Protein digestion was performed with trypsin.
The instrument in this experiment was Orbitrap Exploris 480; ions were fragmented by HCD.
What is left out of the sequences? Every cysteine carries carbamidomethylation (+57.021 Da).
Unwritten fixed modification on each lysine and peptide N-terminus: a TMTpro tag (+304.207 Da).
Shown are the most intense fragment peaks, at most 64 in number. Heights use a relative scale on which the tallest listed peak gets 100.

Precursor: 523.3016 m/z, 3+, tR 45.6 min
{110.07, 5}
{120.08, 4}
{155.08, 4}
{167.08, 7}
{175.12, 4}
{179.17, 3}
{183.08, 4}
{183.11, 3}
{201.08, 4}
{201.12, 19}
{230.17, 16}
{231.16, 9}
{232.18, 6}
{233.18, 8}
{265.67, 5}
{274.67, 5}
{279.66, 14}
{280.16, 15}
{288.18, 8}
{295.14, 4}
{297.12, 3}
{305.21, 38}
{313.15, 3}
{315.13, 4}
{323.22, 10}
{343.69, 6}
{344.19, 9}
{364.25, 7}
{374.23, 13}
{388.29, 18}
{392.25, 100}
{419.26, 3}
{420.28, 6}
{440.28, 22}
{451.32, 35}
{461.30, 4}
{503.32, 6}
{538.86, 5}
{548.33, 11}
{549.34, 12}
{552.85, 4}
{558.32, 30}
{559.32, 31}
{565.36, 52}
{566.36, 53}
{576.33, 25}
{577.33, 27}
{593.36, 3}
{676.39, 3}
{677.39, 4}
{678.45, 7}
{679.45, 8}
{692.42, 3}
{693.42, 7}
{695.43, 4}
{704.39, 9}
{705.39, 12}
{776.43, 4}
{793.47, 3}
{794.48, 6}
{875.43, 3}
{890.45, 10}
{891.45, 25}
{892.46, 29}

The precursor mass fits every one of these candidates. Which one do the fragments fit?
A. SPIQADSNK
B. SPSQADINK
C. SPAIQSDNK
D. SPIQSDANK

B, sequence SPSQADINK.

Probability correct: 99%
Fragment matches:
y2-NH3++ 274.67
int(PSQ-H2O) 295.14
intact tag 305.21
int(PSQ) 313.15
int(QAD) 315.13
a1 364.25
b1 392.25
y1 451.32
a2 461.30
a3 548.33
b3-H2O 558.32
y2 565.36
b3 576.33
a4 676.39
y3 678.45
b4 704.39
y4 793.47
b6 890.45